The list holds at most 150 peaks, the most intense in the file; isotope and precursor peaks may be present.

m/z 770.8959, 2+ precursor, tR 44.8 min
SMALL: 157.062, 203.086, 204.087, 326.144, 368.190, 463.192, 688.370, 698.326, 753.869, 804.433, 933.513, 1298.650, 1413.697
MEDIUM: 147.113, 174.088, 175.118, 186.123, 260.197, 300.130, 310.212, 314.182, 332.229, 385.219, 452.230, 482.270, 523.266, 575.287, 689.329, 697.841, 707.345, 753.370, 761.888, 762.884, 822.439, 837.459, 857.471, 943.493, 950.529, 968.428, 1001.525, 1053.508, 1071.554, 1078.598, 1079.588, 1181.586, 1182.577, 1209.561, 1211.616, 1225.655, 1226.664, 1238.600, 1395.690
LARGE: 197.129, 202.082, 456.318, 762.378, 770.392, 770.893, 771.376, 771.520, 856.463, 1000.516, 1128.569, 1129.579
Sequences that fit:
1. AGGGGLGAGSPALSGGQAR: very high
Monoisotopic mass: 1539.7754 Da
Error: +1.2 ppm
Cleavages seen: 9 of 18
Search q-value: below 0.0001
Taxon: Equus caballus
Measured neutral mass: 1539.777 Da
Order taken from the database: A1-G5, P11-A12, S14-A18
Explained peaks: y1 (175.118), y6 (575.287), y7 (688.370), y9 (856.463), y10 (943.493), y11 (1000.516), y12 (1071.554), y13 (1128.569), b5 (300.130), y17-NH3 (1395.690), b7-H2O (452.230), b8-H2O (523.266), prec-H2O++ (761.888), prec-NH3++ (762.378), prec++ (770.893), internal-SGG (202.082), internal-SGG isotope (203.086), prec-NH3++ isotope (762.884), y9 isotope (857.471), y11 isotope (1001.525), y13 isotope (1129.579)

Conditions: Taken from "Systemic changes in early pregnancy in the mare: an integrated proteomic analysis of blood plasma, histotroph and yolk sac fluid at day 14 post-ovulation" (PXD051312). This sample is of Equus caballus origin. The study examines systemic proteome changes in early equine pregnancy by comparing blood plasma from pregnant and non-pregnant Thoroughbred mares at day 14 after ovulation. Plasma results were aligned with proteomes of uterine fluid (histotroph) and conceptus yolk sac fluid from 14-day pregnant mares. The enzyme used for digestion was trypsin. The fragmentation method was HCD.